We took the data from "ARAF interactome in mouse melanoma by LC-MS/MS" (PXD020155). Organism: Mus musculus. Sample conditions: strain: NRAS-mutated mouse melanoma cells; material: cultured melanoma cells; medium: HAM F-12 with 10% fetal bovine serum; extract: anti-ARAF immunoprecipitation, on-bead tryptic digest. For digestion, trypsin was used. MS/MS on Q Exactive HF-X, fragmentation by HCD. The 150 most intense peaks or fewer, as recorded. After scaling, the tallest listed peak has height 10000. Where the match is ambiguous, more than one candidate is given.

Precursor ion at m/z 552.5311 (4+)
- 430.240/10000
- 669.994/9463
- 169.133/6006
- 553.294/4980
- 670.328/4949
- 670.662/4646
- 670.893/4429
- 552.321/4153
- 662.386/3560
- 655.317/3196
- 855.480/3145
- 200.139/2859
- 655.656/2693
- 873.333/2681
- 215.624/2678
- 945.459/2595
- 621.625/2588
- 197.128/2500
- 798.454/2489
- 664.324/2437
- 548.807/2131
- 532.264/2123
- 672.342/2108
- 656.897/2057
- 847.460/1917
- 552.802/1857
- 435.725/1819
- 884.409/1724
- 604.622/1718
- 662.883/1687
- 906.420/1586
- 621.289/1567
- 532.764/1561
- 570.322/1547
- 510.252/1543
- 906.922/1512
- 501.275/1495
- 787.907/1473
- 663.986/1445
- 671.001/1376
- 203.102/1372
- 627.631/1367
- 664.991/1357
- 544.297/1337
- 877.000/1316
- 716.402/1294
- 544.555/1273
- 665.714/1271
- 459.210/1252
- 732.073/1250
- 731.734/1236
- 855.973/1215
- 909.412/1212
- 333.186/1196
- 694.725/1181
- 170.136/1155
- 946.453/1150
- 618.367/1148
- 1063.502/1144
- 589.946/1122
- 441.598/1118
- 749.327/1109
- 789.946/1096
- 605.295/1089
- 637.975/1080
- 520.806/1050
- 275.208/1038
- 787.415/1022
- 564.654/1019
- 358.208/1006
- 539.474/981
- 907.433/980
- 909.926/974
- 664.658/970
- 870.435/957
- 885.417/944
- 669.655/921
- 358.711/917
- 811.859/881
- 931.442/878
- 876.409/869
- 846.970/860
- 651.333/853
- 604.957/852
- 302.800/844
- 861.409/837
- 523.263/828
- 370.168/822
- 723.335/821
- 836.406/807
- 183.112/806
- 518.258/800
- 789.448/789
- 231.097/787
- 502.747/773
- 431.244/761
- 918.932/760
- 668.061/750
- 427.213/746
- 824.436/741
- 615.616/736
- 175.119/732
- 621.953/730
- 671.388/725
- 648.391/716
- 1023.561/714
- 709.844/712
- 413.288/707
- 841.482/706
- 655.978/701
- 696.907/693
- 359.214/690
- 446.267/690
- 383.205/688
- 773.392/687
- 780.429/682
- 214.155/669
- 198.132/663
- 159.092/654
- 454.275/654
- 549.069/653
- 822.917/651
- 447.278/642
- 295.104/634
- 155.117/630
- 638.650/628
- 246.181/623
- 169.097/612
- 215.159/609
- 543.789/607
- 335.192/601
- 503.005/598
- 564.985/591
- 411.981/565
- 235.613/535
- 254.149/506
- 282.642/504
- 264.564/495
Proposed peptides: no reliable match